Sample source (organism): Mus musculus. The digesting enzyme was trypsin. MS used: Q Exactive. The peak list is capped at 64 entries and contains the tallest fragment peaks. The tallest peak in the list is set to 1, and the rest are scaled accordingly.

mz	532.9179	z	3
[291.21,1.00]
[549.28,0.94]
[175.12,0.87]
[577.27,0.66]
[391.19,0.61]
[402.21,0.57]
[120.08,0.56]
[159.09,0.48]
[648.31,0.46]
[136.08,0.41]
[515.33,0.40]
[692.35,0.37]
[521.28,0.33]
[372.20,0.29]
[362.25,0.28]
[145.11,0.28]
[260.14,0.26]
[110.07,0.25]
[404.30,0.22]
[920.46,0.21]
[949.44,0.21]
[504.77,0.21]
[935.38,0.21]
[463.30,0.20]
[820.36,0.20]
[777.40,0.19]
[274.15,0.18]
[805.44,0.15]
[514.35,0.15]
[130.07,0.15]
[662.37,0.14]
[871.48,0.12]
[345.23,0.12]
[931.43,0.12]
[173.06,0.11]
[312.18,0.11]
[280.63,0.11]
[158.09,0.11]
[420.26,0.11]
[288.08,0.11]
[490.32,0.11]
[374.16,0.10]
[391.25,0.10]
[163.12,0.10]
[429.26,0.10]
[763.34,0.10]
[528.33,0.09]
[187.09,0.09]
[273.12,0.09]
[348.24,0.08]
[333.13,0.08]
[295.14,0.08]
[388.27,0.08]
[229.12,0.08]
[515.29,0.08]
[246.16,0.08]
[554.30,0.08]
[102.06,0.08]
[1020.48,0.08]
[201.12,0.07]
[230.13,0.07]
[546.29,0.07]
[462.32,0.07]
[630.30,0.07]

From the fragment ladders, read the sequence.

From precursor m/z 532.9179 and charge 3+, the neutral mass comes to 1595.732 Da.

y series, read from the C-terminus, starting from water plus a proton (19.018):
y1 175.12: +156.10 = R
y3 391.19: +216.07 = perhaps D + T, or E + S (order unknown)
y4 577.27: +186.08 = W
y5 648.31: +71.04 = A
y6 763.34: +115.03 = D
y7 820.36: +57.02 = G
y8 935.38: +115.02 = D
Step from the last y ion to MH+: 661.36 = unidentified residues

b series from the N-terminal end, starting value H+ (1.007):
b1 274.15: +273.14 = E with the terminal +144.10
b2 402.21: +128.06 = Q
b3 549.28: +147.07 = F
b5 777.40: +228.12 = perhaps D + L/I, or E + V (order unknown)
b7 949.44: +172.04 = perhaps D + G (order unknown)
b8 1020.48: +71.04 = A

Between the cleavages of b 549.28 and y 935.38, by the precursor mass: 113.09 = L/I

What the steps support is [+144.1021]-EQFLDGDAW(216.07 Da)R; they leave the rest open. I and L are not distinguished.

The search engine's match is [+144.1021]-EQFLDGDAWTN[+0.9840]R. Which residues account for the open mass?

- TN[+0.9840]: calculated 216.075, observed 216.07
Peptide mass: 1595.734 Da (calculated).

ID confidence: secure, 99%
Fragment ions:
- 175.12: y1
- 391.19: y3
- 577.27: y4
- 648.31: y5
- 763.34: y6
- 820.36: y7
- 935.38: y8
- 274.15: b1
- 402.21: b2
- 549.28: b3
- 777.40: b5
- 949.44: b7
- 1020.48: b8
- 158.09: y1-NH3
- 273.12: y2-NH3
- 280.63: y4-NH3^2
- 630.30: y5-H2O
- 931.43: b7-H2O
- 246.16: a1
- 521.28: a3
- 173.06: internal DG
- 201.12: internal LD-CO
- 229.12: internal LD
- 288.08: internal DGD
- 102.06: imm(E)
- 120.08: imm(F)
- 159.09: imm(W)
- 145.11: cleaved tag